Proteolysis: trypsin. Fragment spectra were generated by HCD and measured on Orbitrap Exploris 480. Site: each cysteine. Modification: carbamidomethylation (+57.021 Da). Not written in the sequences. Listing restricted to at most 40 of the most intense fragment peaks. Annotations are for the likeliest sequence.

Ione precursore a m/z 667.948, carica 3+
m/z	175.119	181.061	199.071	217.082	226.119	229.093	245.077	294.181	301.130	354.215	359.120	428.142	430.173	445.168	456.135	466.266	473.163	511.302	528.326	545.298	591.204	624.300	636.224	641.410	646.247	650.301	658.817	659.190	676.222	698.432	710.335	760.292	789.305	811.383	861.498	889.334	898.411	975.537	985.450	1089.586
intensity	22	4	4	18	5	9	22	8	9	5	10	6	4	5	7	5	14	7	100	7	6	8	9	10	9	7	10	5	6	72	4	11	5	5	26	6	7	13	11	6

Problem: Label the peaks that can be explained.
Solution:
m/z 294.181: y2 +FK
m/z 466.266: y4 +TA
m/z 710.335: y6 +ED
m/z 811.383: y7 +T
m/z 898.411: y8 +S
m/z 985.450: y9 +S
m/z 301.130: b2 +HY
m/z 430.173: b3 +E
m/z 646.247: b5 +TD
m/z 760.292: b6 +N
m/z 889.334: b7 +E
m/z 445.168: b7^2+

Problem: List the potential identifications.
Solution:
#1 HYETDNEQSSTEDTAFK (prob. 99%)

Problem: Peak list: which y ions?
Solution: y2, y4, y6, y7, y8 and y9.

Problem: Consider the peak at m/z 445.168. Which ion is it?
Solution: The identity of the m/z 445.168 peak is b7^2+: the first 7 residues (HYETDNE), charge 2+.

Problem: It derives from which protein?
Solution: 26S proteasome non-ATPase regulatory subunit 2 (A0A8R1WNQ0), residues 600 to 616.